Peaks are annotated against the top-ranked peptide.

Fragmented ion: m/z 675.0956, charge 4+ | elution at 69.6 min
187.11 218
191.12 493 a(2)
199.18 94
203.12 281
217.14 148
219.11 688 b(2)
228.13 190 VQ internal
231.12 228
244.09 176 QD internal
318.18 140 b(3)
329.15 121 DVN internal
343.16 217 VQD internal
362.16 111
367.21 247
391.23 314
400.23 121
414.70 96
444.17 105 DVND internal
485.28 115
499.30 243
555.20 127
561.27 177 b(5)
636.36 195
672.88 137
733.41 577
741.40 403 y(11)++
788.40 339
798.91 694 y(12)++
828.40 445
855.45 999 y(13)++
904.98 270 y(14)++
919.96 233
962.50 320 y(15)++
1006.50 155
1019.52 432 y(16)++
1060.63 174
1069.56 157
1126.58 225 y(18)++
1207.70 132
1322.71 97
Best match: FAVQDVNDVLDLEWDRHLEQKK
Confidence: fairly confident, 90%
Precursor mass error: -0.9 ppm; Intensity explained: 53%; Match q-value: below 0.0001; Organism: Mus musculus; Measured neutral mass: 2696.353 Da; Stretches of unproven order: F1-A2, L12-K22

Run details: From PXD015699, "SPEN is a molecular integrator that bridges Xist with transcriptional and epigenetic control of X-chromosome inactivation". Taxon: Mus musculus. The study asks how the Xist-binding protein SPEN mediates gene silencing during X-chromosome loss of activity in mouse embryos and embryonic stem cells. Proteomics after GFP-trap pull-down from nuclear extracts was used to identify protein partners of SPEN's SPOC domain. The digest was prepared with trypsin. Precursors were fragmented using HCD; instrument: Q Exactive HF-X.